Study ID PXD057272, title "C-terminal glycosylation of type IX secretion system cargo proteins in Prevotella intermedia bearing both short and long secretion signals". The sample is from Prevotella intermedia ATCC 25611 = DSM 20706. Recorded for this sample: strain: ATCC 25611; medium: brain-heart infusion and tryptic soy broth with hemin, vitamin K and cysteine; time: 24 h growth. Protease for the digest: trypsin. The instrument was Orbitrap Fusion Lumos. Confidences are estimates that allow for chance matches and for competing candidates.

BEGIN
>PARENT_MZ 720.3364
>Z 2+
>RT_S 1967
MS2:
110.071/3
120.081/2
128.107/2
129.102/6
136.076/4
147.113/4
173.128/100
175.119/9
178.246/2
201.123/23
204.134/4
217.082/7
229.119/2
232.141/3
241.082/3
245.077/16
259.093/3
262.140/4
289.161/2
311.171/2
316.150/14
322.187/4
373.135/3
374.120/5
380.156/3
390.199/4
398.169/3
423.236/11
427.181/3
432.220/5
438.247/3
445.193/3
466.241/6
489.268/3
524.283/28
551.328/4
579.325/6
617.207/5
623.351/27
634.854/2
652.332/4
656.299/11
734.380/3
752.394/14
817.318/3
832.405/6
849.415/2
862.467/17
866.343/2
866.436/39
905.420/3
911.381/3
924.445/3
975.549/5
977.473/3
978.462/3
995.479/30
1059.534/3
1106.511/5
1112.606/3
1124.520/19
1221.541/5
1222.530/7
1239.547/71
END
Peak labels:
y1 175.119
y2 322.187
y3 423.236
y4 524.283
y5 623.351
y6 752.394
y7 866.436
y8 995.479
y9 1124.520
y10 1239.547
b2 201.123
b3 316.150
b4 445.193
b7 817.318
y6-H2O 734.380
y7-NH3 849.415
y8-H2O 977.473
y9-H2O 1106.511
y10-H2O 1221.541
y10-NH3 1222.530
b4-H2O 427.181
a2 173.128
int. DE-CO 217.082
int. ID 229.119
int. EE-H2O 241.082
int. DE 245.077
int. EE 259.093
int. EEN 373.135
int. DEE 374.120
immonium F 120.081
Suggested sequence: SIDEENEVTTFR (0.99)
Molecular formula: C60H94N16O25
Precursor mass error: +0.4 ppm
Backbone bonds with an ion: 10 of 11
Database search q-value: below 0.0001
Observed mass: 1438.658 Da
Stretches of unproven order: S1-I2